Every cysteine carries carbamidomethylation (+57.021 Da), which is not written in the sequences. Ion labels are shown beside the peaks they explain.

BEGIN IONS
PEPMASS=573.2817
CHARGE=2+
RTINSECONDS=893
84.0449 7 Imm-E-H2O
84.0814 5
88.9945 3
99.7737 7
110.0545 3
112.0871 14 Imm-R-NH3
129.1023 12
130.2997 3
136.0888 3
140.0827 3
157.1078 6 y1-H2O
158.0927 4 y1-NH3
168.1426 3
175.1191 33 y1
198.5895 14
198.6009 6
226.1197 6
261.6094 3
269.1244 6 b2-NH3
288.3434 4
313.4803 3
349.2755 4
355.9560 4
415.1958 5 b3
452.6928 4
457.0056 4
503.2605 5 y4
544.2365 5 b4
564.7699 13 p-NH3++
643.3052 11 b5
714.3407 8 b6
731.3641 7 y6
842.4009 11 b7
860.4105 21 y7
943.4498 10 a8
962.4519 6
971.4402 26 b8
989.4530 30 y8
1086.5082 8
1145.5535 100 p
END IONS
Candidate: REEEVAQER
Match confidence: 99%
Modified residues: none | Calculated monoisotopic mass: 1144.5473 Da | Precursor error: +1.4 ppm | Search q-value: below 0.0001 | Neutral mass: 1144.549 Da

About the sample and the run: Source species: Schistosoma mansoni. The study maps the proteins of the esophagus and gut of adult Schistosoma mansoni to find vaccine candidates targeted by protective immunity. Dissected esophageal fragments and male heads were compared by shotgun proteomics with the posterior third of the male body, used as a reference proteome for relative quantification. Sample conditions: material: esophageal fragment; time: adult, 45 days after mouse infection. Peptides were produced with trypsin as the protease.